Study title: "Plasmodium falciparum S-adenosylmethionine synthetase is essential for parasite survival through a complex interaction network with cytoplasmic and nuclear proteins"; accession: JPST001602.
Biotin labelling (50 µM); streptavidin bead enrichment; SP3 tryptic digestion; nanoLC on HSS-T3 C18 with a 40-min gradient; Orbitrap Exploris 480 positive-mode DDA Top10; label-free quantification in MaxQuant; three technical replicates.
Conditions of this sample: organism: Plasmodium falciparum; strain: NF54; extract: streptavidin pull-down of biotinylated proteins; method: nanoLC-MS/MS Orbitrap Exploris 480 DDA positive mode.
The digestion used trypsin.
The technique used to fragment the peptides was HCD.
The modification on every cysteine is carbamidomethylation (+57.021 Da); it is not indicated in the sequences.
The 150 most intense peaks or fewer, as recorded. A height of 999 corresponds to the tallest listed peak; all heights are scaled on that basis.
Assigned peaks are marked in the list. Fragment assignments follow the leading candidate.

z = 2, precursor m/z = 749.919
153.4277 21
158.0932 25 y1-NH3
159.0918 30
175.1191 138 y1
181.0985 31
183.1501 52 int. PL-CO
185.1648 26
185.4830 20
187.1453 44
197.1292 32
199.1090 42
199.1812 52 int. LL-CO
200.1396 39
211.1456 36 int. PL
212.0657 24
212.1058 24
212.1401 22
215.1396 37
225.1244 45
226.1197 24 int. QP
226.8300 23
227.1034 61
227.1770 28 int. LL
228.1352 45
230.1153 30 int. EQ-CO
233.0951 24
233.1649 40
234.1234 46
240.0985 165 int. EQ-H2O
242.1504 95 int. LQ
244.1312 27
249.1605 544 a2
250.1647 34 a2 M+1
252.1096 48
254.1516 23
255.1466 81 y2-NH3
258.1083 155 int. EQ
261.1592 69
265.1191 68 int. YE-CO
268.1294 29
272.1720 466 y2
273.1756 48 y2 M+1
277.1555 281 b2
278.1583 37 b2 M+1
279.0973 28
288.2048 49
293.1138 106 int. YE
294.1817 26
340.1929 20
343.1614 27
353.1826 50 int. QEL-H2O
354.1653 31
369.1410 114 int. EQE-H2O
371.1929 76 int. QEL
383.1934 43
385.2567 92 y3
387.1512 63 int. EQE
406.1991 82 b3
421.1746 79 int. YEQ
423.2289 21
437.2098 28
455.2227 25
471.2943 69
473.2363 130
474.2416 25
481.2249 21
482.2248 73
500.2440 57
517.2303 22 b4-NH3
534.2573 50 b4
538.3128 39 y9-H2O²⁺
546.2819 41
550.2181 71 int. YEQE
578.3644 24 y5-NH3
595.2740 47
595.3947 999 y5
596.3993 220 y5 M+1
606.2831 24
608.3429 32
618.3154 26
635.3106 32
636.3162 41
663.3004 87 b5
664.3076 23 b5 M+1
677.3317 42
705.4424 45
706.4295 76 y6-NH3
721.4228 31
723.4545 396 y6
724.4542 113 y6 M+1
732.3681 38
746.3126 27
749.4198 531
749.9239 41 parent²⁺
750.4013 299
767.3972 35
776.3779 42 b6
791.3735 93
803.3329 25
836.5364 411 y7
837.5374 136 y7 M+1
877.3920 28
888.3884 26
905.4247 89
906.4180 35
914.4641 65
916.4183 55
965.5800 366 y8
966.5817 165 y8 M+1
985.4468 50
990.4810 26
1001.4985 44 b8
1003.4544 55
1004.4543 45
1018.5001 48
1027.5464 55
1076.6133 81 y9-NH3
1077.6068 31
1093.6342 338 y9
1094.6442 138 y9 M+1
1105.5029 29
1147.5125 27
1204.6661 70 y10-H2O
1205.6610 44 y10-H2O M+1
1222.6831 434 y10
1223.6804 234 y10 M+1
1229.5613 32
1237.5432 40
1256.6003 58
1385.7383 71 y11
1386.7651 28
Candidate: IYEQELQPLLPR (confidence 99%)
Formula: C69H111N17O20 | Calculated monoisotopic mass: 1497.8191 Da | Explained intensity: 67% | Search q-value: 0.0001 | Order not shown by the fragments: none